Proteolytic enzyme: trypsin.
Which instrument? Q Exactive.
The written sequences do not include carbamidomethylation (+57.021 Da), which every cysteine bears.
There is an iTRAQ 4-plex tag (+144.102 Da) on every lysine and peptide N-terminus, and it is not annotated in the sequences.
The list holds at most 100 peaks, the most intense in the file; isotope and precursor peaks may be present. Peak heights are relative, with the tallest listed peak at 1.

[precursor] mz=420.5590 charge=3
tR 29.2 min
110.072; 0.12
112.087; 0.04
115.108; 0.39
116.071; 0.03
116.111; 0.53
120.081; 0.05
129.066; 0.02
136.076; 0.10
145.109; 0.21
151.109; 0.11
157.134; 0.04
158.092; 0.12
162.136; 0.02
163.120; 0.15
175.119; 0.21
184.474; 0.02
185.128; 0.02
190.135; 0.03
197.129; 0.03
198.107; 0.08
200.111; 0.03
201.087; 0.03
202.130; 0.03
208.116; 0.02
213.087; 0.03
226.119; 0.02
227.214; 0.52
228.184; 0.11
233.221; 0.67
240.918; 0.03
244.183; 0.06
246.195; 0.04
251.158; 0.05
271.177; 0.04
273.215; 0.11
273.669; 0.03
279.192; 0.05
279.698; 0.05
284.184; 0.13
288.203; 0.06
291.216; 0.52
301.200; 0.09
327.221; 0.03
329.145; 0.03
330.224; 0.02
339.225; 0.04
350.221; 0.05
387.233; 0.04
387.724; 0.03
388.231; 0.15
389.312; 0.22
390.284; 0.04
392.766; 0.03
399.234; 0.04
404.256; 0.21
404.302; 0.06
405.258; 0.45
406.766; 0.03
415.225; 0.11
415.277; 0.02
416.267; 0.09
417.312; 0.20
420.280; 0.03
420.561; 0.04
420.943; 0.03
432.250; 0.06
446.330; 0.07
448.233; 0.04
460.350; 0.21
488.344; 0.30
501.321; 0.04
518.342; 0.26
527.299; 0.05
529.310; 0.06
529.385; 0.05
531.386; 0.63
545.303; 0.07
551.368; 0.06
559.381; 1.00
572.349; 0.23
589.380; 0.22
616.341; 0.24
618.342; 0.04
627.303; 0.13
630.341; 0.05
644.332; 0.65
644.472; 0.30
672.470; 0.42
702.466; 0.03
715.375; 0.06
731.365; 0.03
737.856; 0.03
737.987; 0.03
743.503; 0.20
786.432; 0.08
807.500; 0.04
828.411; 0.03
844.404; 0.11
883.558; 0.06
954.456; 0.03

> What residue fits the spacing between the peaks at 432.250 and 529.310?
Gap: 97.060 | Match: proline (P) | Residue mass: 97.053

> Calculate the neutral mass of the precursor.
1258.655 Da. Working: subtract the proton mass 1.00728 from the m/z, then multiply by 3.

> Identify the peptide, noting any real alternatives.
RMPDAEQIR - near certain

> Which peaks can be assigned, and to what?
ion	m/z
y1	175.119
y2	288.203
y3	416.267
y4	545.303
y5	616.341
y6	731.365
y7	828.411
b1++	151.109
b2	432.250
b3	529.310
b4	644.332
b5	715.375
b6	844.404
y1-NH3	158.092
y2-NH3	271.177
y3-NH3	399.234
y4-H2O	527.299
b2-NH3	415.225
b2-NH3++	208.116
b4-NH3	627.303
b7-H2O	954.456
a1	273.215
a2	404.256
parent+++	420.561
parent++	630.341
internal AEQ	329.145
R-NH3 immonium	112.087
tag ion	145.109
reporter ion	115.108
reporter ion	116.111
Probable second peptide in the scan: KAALALNK/3 at m/z 420.95, with y1 291.216, y2 405.258, b2 488.344, y3 518.342, b3 559.381, y4 589.380, b4 672.470, y5 702.466, b5 743.503